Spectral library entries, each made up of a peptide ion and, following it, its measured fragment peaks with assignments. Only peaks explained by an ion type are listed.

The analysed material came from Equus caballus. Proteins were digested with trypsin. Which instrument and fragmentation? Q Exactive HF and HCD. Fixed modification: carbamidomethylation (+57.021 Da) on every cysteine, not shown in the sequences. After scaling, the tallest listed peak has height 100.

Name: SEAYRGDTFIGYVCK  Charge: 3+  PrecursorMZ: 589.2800
- 189.087 | 62 "a2"
- 217.082 | 41 "b2"
- 307.144 | 78 "y2"
- 406.213 | 24 "y3"
- 626.298 | 100 "y5"
- 739.383 | 32 "y6"
- 775.377 | 49 "y13++"
- 779.338 | 27 "b7"
- 880.386 | 45 "b8"
- 1027.450 | 66 "b9"
Probability: 0.99

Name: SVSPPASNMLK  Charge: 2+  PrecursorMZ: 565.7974
- 129.102 | 16 "y1-H2O"
- 130.087 | 8 "y1-NH3"
- 147.113 | 16 "y1"
- 157.097 | 49 "int(SP-CO)"
- 159.113 | 78 "a2"
- 185.093 | 26 "int(SP)"
- 187.107 | 51 "b2"
- 256.131 | 5 "b3-H2O"
- 274.140 | 11 "b3"
- 380.704 | 21 "y7++"
- 429.232 | 78 "y8++"
- 463.746 | 5 "y9-H2O++"
- 592.313 | 7 "y5"
- 598.267 | 11 "int(PPASNM)"
- 614.296 | 4 "int(PASNML)"
- 663.349 | 13 "y6"
- 743.375 | 4 "y7-NH3"
- 760.403 | 100 "y7"
- 857.457 | 45 "y8"
- 944.487 | 33 "y9"
Probability: 0.99